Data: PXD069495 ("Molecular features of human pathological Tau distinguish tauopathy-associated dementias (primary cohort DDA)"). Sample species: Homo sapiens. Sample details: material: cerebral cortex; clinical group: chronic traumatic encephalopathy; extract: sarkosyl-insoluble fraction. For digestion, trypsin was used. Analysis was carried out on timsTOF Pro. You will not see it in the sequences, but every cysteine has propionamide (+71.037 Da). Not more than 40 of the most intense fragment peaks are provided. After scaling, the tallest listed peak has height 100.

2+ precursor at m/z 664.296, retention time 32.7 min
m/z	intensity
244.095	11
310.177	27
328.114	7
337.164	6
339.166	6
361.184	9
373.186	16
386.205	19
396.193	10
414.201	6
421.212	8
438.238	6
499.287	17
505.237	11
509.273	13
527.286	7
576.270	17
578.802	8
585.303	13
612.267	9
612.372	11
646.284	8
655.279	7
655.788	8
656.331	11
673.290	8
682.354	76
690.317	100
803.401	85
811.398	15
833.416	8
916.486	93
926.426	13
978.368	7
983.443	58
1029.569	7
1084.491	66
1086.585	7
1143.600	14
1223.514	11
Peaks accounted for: y2 at 310.177, y3 at 438.238, y4 at 585.303, y5 at 682.354, y6 at 811.398, y7 at 926.426, y8 at 983.443, y9 at 1084.491, b2 at 244.095, y3-NH3 at 421.212, b3-NH3 at 328.114, parent-H2O²⁺ at 655.279, parent-NH3²⁺ at 655.788, internal PFQ at 373.186
Peptide: NETGDEPFQYK
Estimated probability: 99%
Modifications: none
Calculated mass: 1326.5728 Da
Backbone bonds with an ion: 8 of 10
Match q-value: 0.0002
From protein: Glutamine synthetase (GLUL, P15104)
Protein positions: 362-372
Organism: Homo sapiens
Observed mass: 1326.577 Da